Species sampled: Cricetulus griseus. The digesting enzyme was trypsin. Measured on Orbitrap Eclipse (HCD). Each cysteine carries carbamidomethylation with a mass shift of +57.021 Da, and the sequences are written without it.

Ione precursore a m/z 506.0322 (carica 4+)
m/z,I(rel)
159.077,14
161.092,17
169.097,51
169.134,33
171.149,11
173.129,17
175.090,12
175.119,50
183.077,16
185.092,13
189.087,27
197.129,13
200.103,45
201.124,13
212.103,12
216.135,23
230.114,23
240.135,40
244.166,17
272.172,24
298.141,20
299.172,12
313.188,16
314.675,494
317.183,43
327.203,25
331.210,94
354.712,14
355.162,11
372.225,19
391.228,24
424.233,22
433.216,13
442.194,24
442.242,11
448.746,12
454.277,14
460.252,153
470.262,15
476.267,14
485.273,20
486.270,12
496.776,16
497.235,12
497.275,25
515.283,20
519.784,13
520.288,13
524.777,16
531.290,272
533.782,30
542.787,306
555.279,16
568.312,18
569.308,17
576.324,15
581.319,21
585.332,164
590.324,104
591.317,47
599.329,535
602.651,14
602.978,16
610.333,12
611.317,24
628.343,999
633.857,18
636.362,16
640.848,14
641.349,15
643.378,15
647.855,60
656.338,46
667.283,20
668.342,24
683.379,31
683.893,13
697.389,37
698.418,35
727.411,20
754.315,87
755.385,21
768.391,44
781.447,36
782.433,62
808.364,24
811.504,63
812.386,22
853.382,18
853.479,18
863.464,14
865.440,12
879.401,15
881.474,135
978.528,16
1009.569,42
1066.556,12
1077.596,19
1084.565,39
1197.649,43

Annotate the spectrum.
159.077	int AS
161.092	a2
169.097	int PA
169.134	int PV-CO
175.119	y1
189.087	b2
197.129	int PV
212.103	int AAS-H2O
216.135	int SK
230.114	int AAS
240.135	int PAA
298.141	int PAE
299.172	b3-H2O
313.188	b6-H2O^2+
314.675	y6^2+
317.183	b3
327.203	int KPT
331.210	y3
355.162	int PAEG
442.194	int PAASD
442.242	y4-H2O
460.252	y4
476.267	b10-H2O^2+
485.273	b10^2+
497.275	b5-H2O
515.283	b5
531.290	y5
533.782	b11-H2O^2+
542.787	b11^2+
555.279	int PAASDL
590.324	b12-H2O^2+
599.329	b12^2+
610.333	y6-H2O
611.317	y6-NH3
628.343	y6
641.349	y13^2+
643.378	b6
647.855	b13^2+
697.389	b14^2+
727.411	y7
1066.556	b11-H2O
1084.565	b11
1197.649	b12

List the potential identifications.
TSKPTKPAASDLPVPAEGVR [99%]

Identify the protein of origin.
Caldesmon 1 (A0A8C2LVJ0), residues 625 to 644; number of other genes with the same peptide: 4.

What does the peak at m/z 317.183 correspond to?
m/z 317.183 is identified as b3, representing the first 3 residues (TSK), charge 1+.

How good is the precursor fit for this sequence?
The mass error is +2.2 ppm, as the calculated m/z is 506.0311.

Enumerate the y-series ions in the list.
y1, y3, y4, y5, y6, y7 and y13.